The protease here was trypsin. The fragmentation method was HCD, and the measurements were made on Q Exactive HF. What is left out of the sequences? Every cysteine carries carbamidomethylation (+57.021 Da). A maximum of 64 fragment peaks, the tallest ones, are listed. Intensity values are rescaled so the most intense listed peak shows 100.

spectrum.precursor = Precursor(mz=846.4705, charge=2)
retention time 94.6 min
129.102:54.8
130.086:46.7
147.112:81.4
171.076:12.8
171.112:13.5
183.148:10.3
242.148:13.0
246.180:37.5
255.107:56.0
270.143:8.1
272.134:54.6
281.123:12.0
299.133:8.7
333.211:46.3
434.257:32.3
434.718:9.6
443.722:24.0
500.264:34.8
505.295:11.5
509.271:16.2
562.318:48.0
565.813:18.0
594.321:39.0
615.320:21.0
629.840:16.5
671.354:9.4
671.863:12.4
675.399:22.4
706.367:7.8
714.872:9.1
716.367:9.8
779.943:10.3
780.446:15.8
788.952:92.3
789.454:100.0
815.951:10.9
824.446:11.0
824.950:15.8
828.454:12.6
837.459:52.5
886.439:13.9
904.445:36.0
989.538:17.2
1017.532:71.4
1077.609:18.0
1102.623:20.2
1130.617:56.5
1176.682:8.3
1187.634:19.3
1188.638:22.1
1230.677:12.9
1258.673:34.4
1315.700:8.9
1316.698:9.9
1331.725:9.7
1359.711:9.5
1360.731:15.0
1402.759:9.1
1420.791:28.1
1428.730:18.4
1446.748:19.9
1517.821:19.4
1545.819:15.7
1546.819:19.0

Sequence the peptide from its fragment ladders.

With m/z 846.4705 and charge 2+, the precursor has a neutral mass of 1690.926 Da.

y series read C-terminus first; origin at water plus a proton (19.018):
y1 147.112: +128.094 = K
y2 246.180: +99.068 = V
y3 333.211: +87.031 = S
y4 434.257: +101.046 = T
y5 505.295: +71.038 = A
y6 562.318: +57.023 = G
y7 675.399: +113.081 = L/I
y ion 1077.609: +402.210 = an unresolved gap
y ion 1176.682: +99.073 = V
y ion 1420.791: +244.109 = a gap that could be F + P, or L/I + M
End of the y ladder to MH+: 271.14 = a gap that could be D + R

b series read N-terminus first; origin at a proton (1.007):
b2 272.134: +271.127 = a gap that could be D + R
b ion 615.320: +343.186 = an unresolved gap
b ion 716.367: +101.047 = T
b ion 904.445: +188.078 = a gap that could be G + M, or S + T
b ion 1017.532: +113.087 = L/I
b ion 1130.617: +113.085 = L/I
b ion 1187.634: +57.017 = G
b ion 1258.673: +71.039 = A
b ion 1359.711: +101.038 = T
b ion 1446.748: +87.037 = S
b ion 1545.819: +99.071 = V
What remains between the final b ion and the whole peptide (MH+, less water)? 128.10 = K

These singly charged ions give only part of the sequence: <271.127><244.109>VT<188.078>LLGATSVK. Any L could be I.

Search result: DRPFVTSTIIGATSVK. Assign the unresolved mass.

- DR: calculated 271.128, observed 271.127
- PF: calculated 244.121, observed 244.109
- ST: calculated 188.080, observed 188.078
Calculated mass 1690.925 Da; observed 1690.926 Da.

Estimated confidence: secure
Peaks accounted for: 147.11 [y1]; 246.18 [y2]; 333.21 [y3]; 434.26 [y4]; 505.30 [y5]; 562.32 [y6]; 675.40 [y7]; 1077.61 [y11]; 1176.68 [y12]; 1420.79 [y14]; 788.95 [y15^2]; 272.13 [b2]; 615.32 [b5]; 716.37 [b6]; 904.45 [b8]; 1017.53 [b9]; 509.27 [b9^2]; 1130.62 [b10]; 565.81 [b10^2]; 1187.63 [b11]; 594.32 [b11^2]; 1258.67 [b12]; 629.84 [b12^2]; 1359.71 [b13]; 1446.75 [b14]; 1545.82 [b15]; 129.10 [y1-H2O]; 130.09 [y1-NH3]; 779.94 [y15-H2O^2]; 780.45 [y15-NH3^2]; 255.11 [b2-NH3]; 886.44 [b8-H2O]; 443.72 [b8-H2O^2]; 500.26 [b9-H2O^2]; 671.35 [b13-H2O^2]; 1428.73 [b14-H2O]; 714.87 [b14-H2O^2]; 989.54 [a9]; 1102.62 [a10]; 1230.68 [a12]; 1331.73 [a13]; 1517.82 [a15]; 837.46 [precursor-H2O^2]; 171.11 [IG internal]; 242.15 [IGA internal]; 789.45 [y15^2 M+1]; 1188.64 [b11 M+1]; 1546.82 [b15 M+1]